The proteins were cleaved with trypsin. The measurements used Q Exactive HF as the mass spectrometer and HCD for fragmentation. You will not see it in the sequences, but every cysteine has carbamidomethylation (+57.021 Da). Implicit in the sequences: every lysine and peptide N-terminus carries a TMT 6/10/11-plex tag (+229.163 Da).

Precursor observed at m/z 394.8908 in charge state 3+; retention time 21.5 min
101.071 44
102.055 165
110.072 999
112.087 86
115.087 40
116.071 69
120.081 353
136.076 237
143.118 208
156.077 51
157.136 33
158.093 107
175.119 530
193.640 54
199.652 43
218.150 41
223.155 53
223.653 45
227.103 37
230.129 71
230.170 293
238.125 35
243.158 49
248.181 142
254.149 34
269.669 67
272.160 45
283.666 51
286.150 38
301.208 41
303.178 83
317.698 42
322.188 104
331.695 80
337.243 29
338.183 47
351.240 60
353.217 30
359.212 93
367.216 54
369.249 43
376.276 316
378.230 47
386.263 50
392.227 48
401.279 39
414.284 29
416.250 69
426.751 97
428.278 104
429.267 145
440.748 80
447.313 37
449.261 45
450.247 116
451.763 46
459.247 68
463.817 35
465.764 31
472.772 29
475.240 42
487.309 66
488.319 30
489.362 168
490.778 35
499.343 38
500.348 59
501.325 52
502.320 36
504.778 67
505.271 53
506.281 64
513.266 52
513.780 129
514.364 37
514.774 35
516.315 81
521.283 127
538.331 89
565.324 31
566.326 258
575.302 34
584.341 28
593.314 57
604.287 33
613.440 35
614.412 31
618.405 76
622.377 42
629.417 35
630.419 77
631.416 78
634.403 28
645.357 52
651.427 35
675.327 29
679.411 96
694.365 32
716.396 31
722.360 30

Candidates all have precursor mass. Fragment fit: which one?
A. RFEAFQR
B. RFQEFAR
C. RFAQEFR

A; RFEAFQR. In terms of matched b and y ions, the counts are 9 for A, 3 for B and 4 for C.

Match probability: 0.99
Matched peaks: y1 at 175.119, F immonium at 120.081, cleaved tag at 230.170, E immonium at 102.055, y4 at 521.283, y3 at 450.247, y1-NH3 at 158.093, R-NH3 immonium at 112.087, y2 at 303.178, b2-NH3 at 516.315, b5 2+ at 440.748, b3 2+ at 331.695, b6 2+ at 504.778, b1 2+ at 193.640, b4 2+ at 367.216, b3-NH3 at 645.357, Q immonium at 101.071, y2-NH3 at 286.150, b4-NH3 at 716.396